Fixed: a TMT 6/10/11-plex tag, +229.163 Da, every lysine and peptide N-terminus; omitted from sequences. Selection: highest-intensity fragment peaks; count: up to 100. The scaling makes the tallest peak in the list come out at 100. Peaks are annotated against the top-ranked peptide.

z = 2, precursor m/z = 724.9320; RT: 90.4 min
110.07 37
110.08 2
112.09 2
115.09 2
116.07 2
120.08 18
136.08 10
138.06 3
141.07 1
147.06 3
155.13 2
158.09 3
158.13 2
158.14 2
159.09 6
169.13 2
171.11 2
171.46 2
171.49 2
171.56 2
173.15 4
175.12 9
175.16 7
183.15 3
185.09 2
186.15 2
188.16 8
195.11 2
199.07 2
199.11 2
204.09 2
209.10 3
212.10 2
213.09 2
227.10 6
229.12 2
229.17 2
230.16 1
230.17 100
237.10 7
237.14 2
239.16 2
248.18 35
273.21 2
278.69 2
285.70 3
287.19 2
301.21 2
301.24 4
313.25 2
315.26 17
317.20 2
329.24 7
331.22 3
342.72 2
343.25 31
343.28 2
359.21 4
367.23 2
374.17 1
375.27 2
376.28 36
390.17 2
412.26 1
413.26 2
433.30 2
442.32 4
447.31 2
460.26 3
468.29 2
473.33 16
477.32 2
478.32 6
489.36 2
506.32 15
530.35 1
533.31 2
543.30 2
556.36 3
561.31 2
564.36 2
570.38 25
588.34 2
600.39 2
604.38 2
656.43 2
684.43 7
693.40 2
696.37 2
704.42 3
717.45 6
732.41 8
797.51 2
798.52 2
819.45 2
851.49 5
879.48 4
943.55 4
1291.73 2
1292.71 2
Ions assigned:
ion	m/z
imm. F	120.08
imm. Y	136.08
whole tag	230.17
a1	315.26
b1	343.25
PEF internal	374.17
y1	376.28
YPE internal	390.17
y2	473.33
a2	478.32
b2	506.32
y3	570.38
a4	704.42
y4	717.45
b4	732.41
a5	851.49
b5	879.48
y6	943.55
Best hit: LYPEFPPK
Confidence: very high, 99%
Modified residues: only the fixed ones | Molecular formula: C66[13C]8H111N11[15N]2O16 | Monoisotopic mass: 1447.8481 Da | Backbone bonds with an ion: 6 of 7 | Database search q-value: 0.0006 | Protein match: Spartin (SPART, Q8N0X7) | Order taken from the database: P3-E4
Looks chimeric with: VINQILTEM[Oxidation]DGM[Oxidation]STK, 3+, precursor 724.06. Ions: b2 442.32, y2 477.32, b3 556.36, y3 564.36, b4 684.43, b5 797.51

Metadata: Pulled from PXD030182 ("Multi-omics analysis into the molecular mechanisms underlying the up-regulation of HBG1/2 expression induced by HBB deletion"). The material is from Homo sapiens. The sample: strain: HUDEP2; material: cells; mixed conditions: wild type and HBB knockout. The peptides result from digestion with trypsin. Fragmentation by HCD; spectra measured on LTQ Orbitrap.